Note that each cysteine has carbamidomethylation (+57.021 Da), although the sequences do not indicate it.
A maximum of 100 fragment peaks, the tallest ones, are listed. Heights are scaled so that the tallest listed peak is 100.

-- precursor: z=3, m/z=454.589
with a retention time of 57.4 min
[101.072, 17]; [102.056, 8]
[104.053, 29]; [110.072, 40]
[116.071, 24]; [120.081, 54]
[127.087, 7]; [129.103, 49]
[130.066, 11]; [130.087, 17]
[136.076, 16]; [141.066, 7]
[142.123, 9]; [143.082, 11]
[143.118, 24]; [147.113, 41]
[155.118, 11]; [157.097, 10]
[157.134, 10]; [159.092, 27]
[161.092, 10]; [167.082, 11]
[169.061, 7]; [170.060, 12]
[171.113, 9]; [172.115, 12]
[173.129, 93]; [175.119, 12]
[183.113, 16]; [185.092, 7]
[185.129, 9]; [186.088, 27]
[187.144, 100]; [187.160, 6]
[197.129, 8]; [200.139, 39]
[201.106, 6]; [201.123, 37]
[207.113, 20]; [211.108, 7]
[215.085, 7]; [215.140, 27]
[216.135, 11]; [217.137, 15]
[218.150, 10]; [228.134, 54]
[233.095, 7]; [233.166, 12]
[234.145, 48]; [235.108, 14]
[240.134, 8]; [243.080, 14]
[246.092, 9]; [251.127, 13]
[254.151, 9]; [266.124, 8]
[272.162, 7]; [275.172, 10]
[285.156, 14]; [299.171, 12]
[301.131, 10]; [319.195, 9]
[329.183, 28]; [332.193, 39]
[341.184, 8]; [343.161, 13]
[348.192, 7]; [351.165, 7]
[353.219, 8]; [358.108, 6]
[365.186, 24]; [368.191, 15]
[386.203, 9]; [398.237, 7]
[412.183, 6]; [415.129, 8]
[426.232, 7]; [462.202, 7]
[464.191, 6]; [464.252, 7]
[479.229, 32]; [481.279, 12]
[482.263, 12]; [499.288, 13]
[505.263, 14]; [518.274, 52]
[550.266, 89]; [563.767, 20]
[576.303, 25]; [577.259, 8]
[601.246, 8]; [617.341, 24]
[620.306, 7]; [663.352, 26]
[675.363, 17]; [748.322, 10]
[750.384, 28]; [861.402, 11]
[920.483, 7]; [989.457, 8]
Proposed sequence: TINLGLSLANMSK (prob. 99%)
Theoretical neutral mass: 1360.7384 Da; Matched intensity: 36%; Cleavages seen: 11 of 12; Measured neutral mass: 1360.745 Da; Order not shown by the fragments: T1-I2
Ions assigned: 147.113: y1, 234.145: y2, 365.186: y3, 479.229: y4, 550.266: y5, 663.352: y6, 750.384: y7, 920.483: y9, 215.140: b2, 329.183: b3, 499.288: b5, 129.103: y1-H2O, 130.087: y1-NH3, 216.135: y2-H2O, 462.202: y4-NH3, 197.129: b2-H2O, 481.279: b5-H2O, 482.263: b5-NH3, 187.144: a2, 254.151: internal-SLA-H2O, 272.162: internal-SLA, 285.156: internal-NLG, 299.171: internal-LAN, 386.203: internal-SLAN, 398.237: internal-INLG, 104.053: immonium M
Another precursor seems to contribute: SFINDIVAADTAK (3+), giving 218.150: y2, 235.108: b2, 319.195: y3, 348.192: b3, 505.263: y5, 576.303: y6, 577.259: b5

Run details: Peptides were generated by digestion with trypsin. How were the ions fragmented? By HCD.